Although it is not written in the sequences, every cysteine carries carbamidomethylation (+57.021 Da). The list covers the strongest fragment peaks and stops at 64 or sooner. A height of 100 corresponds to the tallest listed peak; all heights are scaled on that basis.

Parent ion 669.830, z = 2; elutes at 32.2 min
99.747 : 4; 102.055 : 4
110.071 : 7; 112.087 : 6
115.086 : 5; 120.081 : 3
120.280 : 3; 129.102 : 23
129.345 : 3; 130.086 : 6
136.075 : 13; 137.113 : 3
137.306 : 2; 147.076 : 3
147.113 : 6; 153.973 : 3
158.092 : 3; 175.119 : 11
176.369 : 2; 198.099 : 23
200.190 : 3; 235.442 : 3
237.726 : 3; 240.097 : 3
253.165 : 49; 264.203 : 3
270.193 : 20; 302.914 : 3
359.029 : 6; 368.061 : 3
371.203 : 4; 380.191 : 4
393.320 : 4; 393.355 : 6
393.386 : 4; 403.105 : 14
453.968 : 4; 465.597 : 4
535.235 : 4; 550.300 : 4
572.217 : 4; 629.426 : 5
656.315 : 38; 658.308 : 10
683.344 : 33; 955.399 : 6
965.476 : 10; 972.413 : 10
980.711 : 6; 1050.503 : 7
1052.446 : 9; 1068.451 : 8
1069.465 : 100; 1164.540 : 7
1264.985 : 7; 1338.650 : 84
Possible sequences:
* LRPSNDYFGNR	99%
Modified residues: none; Calculated mass: 1337.6476 Da; Precursor neutral mass: 1337.645 Da; Residues whose order the peaks leave open: L1-R2, S4-D6, Y7-G9
Marked peaks: 175.119 (y1) | 656.315 (y5) | 972.413 (y8) | 1069.465 (y9) | 535.235 (y9++) | 270.193 (b2) | 683.344 (b6) | 1050.503 (b9) | 1164.540 (b10) | 158.092 (y1-NH3) | 1052.446 (y9-NH3) | 253.165 (b2-NH3) | 1338.650 (prec) | 112.087 (imm. R-NH3) | 120.081 (imm. F) | 136.075 (imm. Y)

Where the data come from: In terms of species, the sample is from Schistosoma mansoni. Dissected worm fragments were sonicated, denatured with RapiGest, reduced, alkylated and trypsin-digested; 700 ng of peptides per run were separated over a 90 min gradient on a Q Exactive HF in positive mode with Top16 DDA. Recorded for this sample: material: esophageal fragment of adult worm; time: adult, 45 days after mouse infection. Digest: trypsin. The peptides were measured on Q Exactive HF.